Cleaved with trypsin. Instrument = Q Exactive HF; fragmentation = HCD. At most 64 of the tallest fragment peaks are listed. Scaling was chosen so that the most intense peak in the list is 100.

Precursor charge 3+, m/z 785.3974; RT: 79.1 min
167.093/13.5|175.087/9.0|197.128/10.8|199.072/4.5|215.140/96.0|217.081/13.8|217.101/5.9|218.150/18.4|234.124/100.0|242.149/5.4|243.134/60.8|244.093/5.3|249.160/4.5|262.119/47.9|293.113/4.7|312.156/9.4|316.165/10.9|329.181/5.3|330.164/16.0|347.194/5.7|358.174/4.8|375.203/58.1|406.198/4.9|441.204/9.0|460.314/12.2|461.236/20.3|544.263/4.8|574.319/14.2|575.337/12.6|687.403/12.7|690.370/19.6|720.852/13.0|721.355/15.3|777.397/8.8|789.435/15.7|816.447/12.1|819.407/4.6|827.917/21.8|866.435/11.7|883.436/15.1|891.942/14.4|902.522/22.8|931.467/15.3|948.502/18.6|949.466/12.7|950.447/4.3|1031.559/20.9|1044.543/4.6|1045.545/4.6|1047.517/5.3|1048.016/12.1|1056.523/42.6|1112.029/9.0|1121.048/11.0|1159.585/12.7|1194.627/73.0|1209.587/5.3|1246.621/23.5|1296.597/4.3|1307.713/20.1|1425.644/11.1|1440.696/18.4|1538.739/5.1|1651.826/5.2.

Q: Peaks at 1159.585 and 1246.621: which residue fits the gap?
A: The peaks are 87.036 apart, matching serine (S) with residue mass 87.032.

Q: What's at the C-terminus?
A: Residue: lysine (K).

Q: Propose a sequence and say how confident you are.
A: {"LESELQTLH[Carbamidomethyl]SDLDELLNEAK": 0.90}

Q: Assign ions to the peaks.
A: 215.140 = a2; 243.134 = b2; 1056.523 = y18^2+; 1246.621 = y11; 827.917 = y14^2+; 461.236 = y4; 218.150 = y2; 1440.696 = y12; 330.164 = b3; 721.355 = y12^2+ isotope; 931.467 = y8; 883.436 = y15-NH3^2+; 891.942 = y15^2+; 574.319 = y5; 217.081 = int. ES; 720.852 = y12^2+; 1159.585 = y10; 687.403 = y6; 1048.016 = y18-NH3^2+; 816.447 = y7; 1121.048 = y19^2+; 312.156 = b3-H2O; 777.397 = y13^2+; 347.194 = y3; 242.149 = int. LQ; 329.181 = y3-H2O; 1047.517 = y18-H2O^2+; 244.093 = int. NE; 1538.739 = b13; 819.407 = y14-NH3^2+; 199.072 = int. ES-H2O

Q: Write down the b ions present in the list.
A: b2, b3 and b13.

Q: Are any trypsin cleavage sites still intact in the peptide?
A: Missed cleavages: none.

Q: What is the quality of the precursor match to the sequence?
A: With a calculated m/z of 785.3956, the error comes to +2.3 ppm.

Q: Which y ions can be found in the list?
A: y2, y3, y4, y5, y6, y7, y8, y10, y11, y12, y13, y14, y15, y18 and y19.